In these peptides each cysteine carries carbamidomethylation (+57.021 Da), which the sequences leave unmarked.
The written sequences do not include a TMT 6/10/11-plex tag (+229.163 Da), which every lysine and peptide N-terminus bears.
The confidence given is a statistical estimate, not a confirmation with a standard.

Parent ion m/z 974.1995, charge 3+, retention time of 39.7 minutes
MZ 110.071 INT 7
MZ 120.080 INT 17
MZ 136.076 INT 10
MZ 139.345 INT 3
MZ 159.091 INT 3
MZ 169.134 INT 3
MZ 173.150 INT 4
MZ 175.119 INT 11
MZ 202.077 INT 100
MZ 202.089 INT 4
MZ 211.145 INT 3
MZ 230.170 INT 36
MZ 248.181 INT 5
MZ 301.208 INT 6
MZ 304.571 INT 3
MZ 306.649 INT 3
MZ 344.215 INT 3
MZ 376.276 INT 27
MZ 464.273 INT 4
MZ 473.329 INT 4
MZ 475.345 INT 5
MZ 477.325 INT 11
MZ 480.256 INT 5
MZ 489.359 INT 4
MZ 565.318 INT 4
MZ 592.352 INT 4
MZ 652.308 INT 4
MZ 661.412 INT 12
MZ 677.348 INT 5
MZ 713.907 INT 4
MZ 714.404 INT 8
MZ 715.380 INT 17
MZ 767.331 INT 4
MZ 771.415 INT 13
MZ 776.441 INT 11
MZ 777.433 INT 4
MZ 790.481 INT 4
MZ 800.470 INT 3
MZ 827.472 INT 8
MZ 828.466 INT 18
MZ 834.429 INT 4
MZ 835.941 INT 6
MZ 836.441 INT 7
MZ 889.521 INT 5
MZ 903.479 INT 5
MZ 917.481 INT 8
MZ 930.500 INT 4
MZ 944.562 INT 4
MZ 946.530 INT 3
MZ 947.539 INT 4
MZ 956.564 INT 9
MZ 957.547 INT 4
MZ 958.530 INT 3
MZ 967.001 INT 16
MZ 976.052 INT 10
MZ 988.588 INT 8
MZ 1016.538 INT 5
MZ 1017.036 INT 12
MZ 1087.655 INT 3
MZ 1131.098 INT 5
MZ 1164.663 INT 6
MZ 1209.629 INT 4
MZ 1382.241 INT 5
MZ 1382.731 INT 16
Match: AYTLFEKDDEYVVIDGEVK
Posterior probability: 99%
Close rivals: none in contention
PTMs: only the fixed ones | Formula: C126[13C]12H213N24[15N]3O41 | Calculated monoisotopic mass: 2919.5726 Da | Mass error: +1.4 ppm | Share of listed intensity explained: 39% | Bonds covered: 13 of 18 | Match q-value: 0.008 | Order not shown by the fragments: L4-D8, G16-E17
Fragment assignments:
MZ 110.071 INT 7 [none]
MZ 120.080 INT 17 [immonium F]
MZ 136.076 INT 10 [immonium Y]
MZ 139.345 INT 3 [none]
MZ 159.091 INT 3 [none]
MZ 169.134 INT 3 [none]
MZ 173.150 INT 4 [none]
MZ 175.119 INT 11 [none]
MZ 202.077 INT 100 [none]
MZ 202.089 INT 4 [none]
MZ 211.145 INT 3 [none]
MZ 230.170 INT 36 [tag ion]
MZ 248.181 INT 5 [none]
MZ 301.208 INT 6 [b1]
MZ 304.571 INT 3 [none]
MZ 306.649 INT 3 [none]
MZ 344.215 INT 3 [none]
MZ 376.276 INT 27 [y1]
MZ 464.273 INT 4 [b2]
MZ 473.329 INT 4 [none]
MZ 475.345 INT 5 [y2]
MZ 477.325 INT 11 [none]
MZ 480.256 INT 5 [none]
MZ 489.359 INT 4 [none]
MZ 565.318 INT 4 [b3]
MZ 592.352 INT 4 [none]
MZ 652.308 INT 4 [none]
MZ 661.412 INT 12 [y4]
MZ 677.348 INT 5 [none]
MZ 713.907 INT 4 [b8^2]
MZ 714.404 INT 8 [none]
MZ 715.380 INT 17 [none]
MZ 767.331 INT 4 [none]
MZ 771.415 INT 13 [b9^2]
MZ 776.441 INT 11 [y5]
MZ 777.433 INT 4 [none]
MZ 790.481 INT 4 [none]
MZ 800.470 INT 3 [none]
MZ 827.472 INT 8 [none]
MZ 828.466 INT 18 [none]
MZ 834.429 INT 4 [none]
MZ 835.941 INT 6 [b10^2]
MZ 836.441 INT 7 [b10^2 M+1]
MZ 889.521 INT 5 [y6]
MZ 903.479 INT 5 [none]
MZ 917.481 INT 8 [b11^2]
MZ 930.500 INT 4 [none]
MZ 944.562 INT 4 [none]
MZ 946.530 INT 3 [none]
MZ 947.539 INT 4 [none]
MZ 956.564 INT 9 [none]
MZ 957.547 INT 4 [none]
MZ 958.530 INT 3 [none]
MZ 967.001 INT 16 [b12^2]
MZ 976.052 INT 10 [none]
MZ 988.588 INT 8 [y7]
MZ 1016.538 INT 5 [b13^2]
MZ 1017.036 INT 12 [b13^2 M+1]
MZ 1087.655 INT 3 [y8]
MZ 1131.098 INT 5 [none]
MZ 1164.663 INT 6 [none]
MZ 1209.629 INT 4 [none]
MZ 1382.241 INT 5 [none]
MZ 1382.731 INT 16 [none]

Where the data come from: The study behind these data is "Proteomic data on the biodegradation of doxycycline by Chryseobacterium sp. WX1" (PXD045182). The biological material was derived from Chryseobacterium sp. P567. Recorded for this sample: strain: WX1; material: cells; time: 24 h; medium: doxycycline degradation medium. The enzyme used for digestion was trypsin. Fragmentation was carried out by HCD, with Orbitrap Exploris 480 as the instrument.